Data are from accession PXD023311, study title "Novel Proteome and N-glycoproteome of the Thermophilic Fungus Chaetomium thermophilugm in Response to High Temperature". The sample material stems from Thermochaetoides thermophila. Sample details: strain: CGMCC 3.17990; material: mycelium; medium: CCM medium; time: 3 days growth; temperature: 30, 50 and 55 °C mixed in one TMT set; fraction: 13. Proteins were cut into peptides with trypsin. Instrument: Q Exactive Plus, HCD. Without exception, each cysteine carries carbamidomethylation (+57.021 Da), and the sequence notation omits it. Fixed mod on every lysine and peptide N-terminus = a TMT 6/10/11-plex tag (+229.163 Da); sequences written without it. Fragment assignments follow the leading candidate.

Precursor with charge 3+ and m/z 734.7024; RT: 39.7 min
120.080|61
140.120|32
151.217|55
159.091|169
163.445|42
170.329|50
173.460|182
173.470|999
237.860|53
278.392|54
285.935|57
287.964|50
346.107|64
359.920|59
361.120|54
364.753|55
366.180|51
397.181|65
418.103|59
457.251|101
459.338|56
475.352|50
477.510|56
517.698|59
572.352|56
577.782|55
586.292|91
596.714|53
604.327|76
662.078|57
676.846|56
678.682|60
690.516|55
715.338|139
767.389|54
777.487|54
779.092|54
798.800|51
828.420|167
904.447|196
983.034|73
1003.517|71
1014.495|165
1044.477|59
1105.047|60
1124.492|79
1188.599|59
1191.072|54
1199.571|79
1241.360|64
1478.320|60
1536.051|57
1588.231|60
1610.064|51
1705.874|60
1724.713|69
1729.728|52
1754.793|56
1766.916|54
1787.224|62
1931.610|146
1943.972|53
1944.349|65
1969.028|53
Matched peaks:
| m/z | ion |
|---|---|
| 904.447 | b5 |
| 159.091 | imm. W |
| 828.420 | y7 |
| 1014.495 | y8 |
| 715.338 | y6 |
| 457.251 | y4 |
| 586.292 | y5 |
| 1199.571 | y10 |
| 604.327 | b3 |
| 1003.517 | b6 |
| 1188.599 | b8 |
Candidate: TSWWNVNAWIEEGPQR
Reliability: 99%
Monoisotopic mass: 2201.0857 Da | Intensity explained: 24% | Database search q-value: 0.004 | From protein: Single-stranded DNA-binding protein (CTHT_0025560, G0S604) | Location: 68-83 | Protein's organism: Chaetomium thermophilum